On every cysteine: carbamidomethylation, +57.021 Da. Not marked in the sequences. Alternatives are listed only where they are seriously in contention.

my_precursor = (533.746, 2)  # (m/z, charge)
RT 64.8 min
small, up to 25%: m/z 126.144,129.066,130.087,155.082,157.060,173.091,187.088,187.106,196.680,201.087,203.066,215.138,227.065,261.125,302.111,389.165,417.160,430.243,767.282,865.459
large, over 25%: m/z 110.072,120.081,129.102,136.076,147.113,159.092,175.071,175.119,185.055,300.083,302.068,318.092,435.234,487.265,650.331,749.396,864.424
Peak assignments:
147.113 → y1
430.243 → y3
487.265 → y4
650.331 → y5
749.396 → y6
864.424 → y7
203.066 → b2
318.092 → b3
417.160 → b4
129.102 → y1-H2O
130.087 → y1-NH3
185.055 → b2-H2O
300.083 → b3-H2O
175.071 → a2
389.165 → a4
155.082 → internal GP
136.076 → imm Y
159.092 → imm W
Likeliest peptide: N[+0.9840]SDVYGPWK [0.98]
Molecular formula: C49H67N11O16 | Calculated mass: 1065.4767 Da | Share of listed intensity explained: 66% | Backbone bonds with an ion: 6 of 8 | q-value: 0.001 | Observed mass: 1065.477 Da | Order not shown by the fragments: N1-S2, P7-W8

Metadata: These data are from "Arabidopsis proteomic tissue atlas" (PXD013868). Source species: Arabidopsis thaliana. The protease here was trypsin. Recorded with HCD fragmentation (instrument: Q Exactive HF).